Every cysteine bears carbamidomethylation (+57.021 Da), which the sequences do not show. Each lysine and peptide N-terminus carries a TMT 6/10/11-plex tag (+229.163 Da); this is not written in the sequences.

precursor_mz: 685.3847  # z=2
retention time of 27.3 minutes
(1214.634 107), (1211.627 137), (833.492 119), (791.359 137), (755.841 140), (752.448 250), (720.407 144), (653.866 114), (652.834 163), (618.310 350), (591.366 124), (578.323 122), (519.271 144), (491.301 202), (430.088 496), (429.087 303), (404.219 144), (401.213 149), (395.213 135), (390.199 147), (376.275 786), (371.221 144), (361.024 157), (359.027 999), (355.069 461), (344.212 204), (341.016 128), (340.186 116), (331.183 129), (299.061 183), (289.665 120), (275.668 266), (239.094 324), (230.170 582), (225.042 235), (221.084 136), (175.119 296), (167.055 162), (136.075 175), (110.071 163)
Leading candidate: CLDGGVYK (90%)
Modified residues: only the fixed ones; Calculated monoisotopic mass: 1368.7477 Da; Mass error: +5.2 ppm; Bonds covered: 3 of 7; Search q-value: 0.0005; From protein: WD40 repeat domain-containing protein (DQK91_09075, A0A6P1ZGB4); Location: 407-414; Taxon: Oceanidesulfovibrio marinus; Measured neutral mass: 1368.755 Da; Stretches of unproven order: L2-D3, G4-Y7
Peak assignments: 376.28 is y1, 230.17 is whole tag, 618.31 is b3, 752.45 is y5, 136.08 is Y immonium, 390.20 is b1

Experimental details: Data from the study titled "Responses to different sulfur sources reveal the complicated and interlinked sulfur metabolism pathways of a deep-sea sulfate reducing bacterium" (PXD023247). Sample from Oceanidesulfovibrio marinus. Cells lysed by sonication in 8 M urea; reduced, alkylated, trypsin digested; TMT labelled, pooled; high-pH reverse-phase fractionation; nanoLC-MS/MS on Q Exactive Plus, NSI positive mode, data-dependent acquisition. Cleavage enzyme: trypsin. Spectra were recorded on Q Exactive Plus using HCD fragmentation.